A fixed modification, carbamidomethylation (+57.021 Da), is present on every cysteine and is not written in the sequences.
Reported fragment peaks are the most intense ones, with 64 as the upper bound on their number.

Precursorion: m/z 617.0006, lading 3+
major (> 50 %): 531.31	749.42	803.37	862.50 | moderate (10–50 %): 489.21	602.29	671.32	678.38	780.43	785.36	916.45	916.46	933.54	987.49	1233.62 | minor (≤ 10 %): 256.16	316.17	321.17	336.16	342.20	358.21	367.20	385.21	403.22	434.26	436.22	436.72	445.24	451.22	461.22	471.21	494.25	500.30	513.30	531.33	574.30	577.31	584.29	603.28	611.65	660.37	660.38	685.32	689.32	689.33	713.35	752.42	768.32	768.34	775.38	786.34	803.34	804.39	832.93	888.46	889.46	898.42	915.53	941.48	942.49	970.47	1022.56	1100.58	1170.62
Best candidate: HSTYLSNIALAFPISSK
Probability: 99%
Modifications: none; Theoretical neutral mass: 1847.9781 Da; Precursor mass error: +1.0 ppm; Explained intensity: 81%; Bonds covered: 11 of 16; From protein: Aromatic hydrocarbon degradation protein (D1632_07930, A0A3M7LC37); Order not shown by the fragments: H1-Y4, S15-K17
Fragment annotation: ALA internal (256.16), y_3 (321.17), b_6-H2O++ (336.16), FPI internal (358.21), PISS internal (385.21), y_4 (434.26), b_4 (489.21), b_9++ (494.25), y_5-H2O (513.30), y_5 (531.31), a_5 (574.30), b_11-H2O++ (577.31), b_5-H2O (584.29), b_5 (602.29), y_6-H2O (660.37), b_6-H2O (671.32), y_6 (678.38), b_6 (689.33), y_7 (749.42), b_7-H2O (785.36), b_7-NH3 (786.34), b_7 (803.37), y_8 (862.50), a_8 (888.46), y_9-H2O (915.53), b_8 (916.45), y_9 (933.54), b_9-NH3 (970.47), b_9 (987.49), b_10 (1100.58)

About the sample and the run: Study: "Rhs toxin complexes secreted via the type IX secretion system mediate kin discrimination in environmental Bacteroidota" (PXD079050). Species sampled: Chryseobacterium nematophagum. Experimental condition: material: culture supernatant (secreted proteins); time: overnight culture; extract: TCA precipitation. The protease here was trypsin. Measured on timsTOF HT.